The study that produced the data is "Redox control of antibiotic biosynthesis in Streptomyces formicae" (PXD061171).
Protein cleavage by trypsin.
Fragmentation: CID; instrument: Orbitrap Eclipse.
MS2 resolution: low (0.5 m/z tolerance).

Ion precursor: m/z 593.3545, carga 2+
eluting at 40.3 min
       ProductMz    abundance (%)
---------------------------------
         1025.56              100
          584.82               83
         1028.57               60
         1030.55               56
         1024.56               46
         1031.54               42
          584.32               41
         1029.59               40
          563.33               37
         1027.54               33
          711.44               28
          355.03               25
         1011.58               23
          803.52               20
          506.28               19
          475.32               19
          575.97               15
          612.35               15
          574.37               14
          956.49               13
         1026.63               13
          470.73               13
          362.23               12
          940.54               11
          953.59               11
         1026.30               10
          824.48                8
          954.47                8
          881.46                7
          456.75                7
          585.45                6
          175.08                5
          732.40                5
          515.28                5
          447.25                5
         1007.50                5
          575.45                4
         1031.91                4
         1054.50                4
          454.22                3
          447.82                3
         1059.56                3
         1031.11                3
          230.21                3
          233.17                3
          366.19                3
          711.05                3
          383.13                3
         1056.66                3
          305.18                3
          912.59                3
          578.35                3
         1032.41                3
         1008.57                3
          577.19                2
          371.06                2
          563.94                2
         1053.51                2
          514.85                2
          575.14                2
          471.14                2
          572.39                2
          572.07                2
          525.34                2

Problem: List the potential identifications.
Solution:
- [+304.2071]-GIVSAAHAR 0.99

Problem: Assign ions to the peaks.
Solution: 175.08 -> y(1), 362.23 -> b(1), 366.19 -> y(3)-NH3, 383.13 -> y(3), 447.25 -> a(2), 454.22 -> y(4), 470.73 -> b(7)^2, 475.32 -> b(2), 506.28 -> b(8)^2, 525.34 -> y(5), 574.37 -> b(3), 584.82 -> precursor-H2O^2, 612.35 -> y(6), 711.44 -> y(7), 732.40 -> b(5), 803.52 -> b(6), 824.48 -> y(8), 912.59 -> a(7), 940.54 -> b(7), 1011.58 -> b(8)

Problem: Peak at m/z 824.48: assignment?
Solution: The peak at m/z 824.48 belongs to y(8), i.e. the last 8 residues (IVSAAHAR), charge 1+.

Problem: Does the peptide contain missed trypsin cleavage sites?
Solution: No, none.

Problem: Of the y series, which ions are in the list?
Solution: y1, y3, y4, y5, y6, y7 and y8.

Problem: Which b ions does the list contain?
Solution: b1, b2, b3, b5, b6, b7 and b8.